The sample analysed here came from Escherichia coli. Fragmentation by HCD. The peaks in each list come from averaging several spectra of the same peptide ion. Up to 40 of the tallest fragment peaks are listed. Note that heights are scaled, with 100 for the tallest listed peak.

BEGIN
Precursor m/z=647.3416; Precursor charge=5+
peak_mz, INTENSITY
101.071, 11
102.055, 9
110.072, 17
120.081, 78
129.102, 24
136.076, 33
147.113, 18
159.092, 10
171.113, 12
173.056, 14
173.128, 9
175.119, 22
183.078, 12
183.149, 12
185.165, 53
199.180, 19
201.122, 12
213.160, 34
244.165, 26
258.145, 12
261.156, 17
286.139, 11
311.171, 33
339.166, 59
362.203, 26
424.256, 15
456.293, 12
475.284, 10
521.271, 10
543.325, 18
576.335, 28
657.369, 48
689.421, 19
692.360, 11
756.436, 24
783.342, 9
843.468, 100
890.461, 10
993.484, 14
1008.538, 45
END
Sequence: VLLYTDGRPNKPYHGQIGFVSPTAEFTPK
ID confidence: good, 90%
Could also be: none in contention
Modified residues: none; Calculated monoisotopic mass: 3231.6717 Da; Bonds covered: 5 of 28; Residues whose order the peaks leave open: V1-L2, L3-S21, P22-T23, A24-T27
Peak annotations: 101.071 = Q immonium, 102.055 = E immonium, 110.072 = H immonium, 120.081 = F immonium, 129.102 = y1-H2O, 136.076 = Y immonium, 147.113 = y1, 171.113 = IG internal, 173.056 = DG internal, 185.165 = a2, 213.160 = b2, 244.165 = y2, 286.139 = SPT internal, 692.360 = y6, 890.461 = y8